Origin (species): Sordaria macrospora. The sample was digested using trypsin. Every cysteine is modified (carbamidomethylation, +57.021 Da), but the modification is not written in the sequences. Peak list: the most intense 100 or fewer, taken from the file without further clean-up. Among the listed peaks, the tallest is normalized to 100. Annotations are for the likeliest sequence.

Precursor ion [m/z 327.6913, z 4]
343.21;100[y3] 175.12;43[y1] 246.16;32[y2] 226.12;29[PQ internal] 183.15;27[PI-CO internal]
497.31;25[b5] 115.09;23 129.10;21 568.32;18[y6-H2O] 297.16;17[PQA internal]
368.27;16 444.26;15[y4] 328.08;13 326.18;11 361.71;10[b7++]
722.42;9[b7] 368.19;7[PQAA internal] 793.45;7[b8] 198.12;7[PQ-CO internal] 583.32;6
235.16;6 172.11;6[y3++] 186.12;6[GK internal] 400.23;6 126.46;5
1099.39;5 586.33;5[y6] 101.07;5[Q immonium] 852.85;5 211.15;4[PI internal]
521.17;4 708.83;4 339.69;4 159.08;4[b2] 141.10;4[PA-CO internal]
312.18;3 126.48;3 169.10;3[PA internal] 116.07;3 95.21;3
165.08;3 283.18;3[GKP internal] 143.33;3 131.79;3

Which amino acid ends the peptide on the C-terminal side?
R, arginine.

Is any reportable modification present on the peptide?
No modifications to list.

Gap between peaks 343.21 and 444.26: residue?
The peaks are 101.05 apart, matching threonine (T) with residue mass 101.05.

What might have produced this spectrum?
TGKPIPQAATPAR
Confidence: 99%

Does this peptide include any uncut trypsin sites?
None.

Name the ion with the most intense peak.
mz=343.21; ion=y3; description=the last 3 residues (PAR), charge 1+

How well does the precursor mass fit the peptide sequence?
Calculated m/z 327.6912 implies an error of +0.3 ppm.

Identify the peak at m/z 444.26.
At m/z 444.26 the ion is y4, which denotes the last 4 residues (TPAR), charge 1+.